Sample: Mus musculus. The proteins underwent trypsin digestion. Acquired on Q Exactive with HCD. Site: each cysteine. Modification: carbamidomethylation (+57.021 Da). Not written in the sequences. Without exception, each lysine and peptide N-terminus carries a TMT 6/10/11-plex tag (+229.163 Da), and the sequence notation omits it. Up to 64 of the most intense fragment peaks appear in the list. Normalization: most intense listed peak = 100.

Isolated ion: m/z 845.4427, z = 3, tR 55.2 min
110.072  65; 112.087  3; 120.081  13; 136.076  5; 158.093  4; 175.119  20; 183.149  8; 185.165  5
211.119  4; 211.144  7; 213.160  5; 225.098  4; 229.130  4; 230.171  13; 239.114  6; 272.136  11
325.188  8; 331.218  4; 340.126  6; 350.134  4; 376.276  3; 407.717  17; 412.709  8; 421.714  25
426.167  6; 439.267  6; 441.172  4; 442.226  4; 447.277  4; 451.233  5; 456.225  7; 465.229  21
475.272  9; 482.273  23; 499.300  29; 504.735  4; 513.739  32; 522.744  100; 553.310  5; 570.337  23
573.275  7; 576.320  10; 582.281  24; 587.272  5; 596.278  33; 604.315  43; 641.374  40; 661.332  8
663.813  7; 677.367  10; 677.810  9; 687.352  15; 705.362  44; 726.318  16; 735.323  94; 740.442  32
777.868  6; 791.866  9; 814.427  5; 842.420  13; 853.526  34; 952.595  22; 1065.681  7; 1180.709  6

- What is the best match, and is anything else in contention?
  TGSETHSDFYDIVLVAAPLNR
Probability correct: 99%

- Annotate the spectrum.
  522.744 is b8²⁺, 735.323 is b11²⁺, 110.072 is immonium H, 705.362 is b5, 604.315 is b4, 641.374 is y6, 853.526 is y8, 596.278 is b9²⁺, 513.739 is b8-H2O²⁺, 740.442 is y7, 499.300 is y4, 421.714 is b6²⁺, 570.337 is y5, 482.273 is y4-NH3, 952.595 is y9, 465.229 is b7²⁺, 175.119 is y1, 726.318 is b11-H2O²⁺, 687.352 is b5-H2O, 230.171 is tag ion, 842.420 is b6, 120.081 is immonium F, 272.136 is y2-NH3, 677.367 is a5, 576.320 is a4, 677.810 is b10²⁺, 791.866 is b12²⁺, 475.272 is b3, 412.709 is b6-H2O²⁺, 183.149 is internal PL-CO, 325.188 is internal PLN, 211.144 is internal PL, 456.225 is b7-H2O²⁺, 1065.681 is y10, 426.167 is internal DFY, 1180.709 is y11, 340.126 is internal HSD, 239.114 is internal TH, 185.165 is internal IV-CO, 213.160 is internal IV, 553.310 is y5-NH3, 587.272 is b9-H2O²⁺, 136.076 is immonium Y, 814.427 is a6, 350.134 is internal SDF, 158.093 is y1-NH3, 331.218 is b1, 225.098 is internal HS, 447.277 is a3, 441.172 is internal THSD, 211.119 is internal TH-CO, 112.087 is immonium R-NH3

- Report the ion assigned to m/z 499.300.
  You are looking at y4 at m/z 499.300, which corresponds to the last 4 residues (PLNR), charge 1+.

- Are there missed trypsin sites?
  Missed cleavages: none.

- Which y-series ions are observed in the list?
  y1, y4, y5, y6, y7, y8, y9, y10 and y11.

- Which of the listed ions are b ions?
  b1, b3, b4, b5, b6, b7, b8, b9, b10, b11 and b12.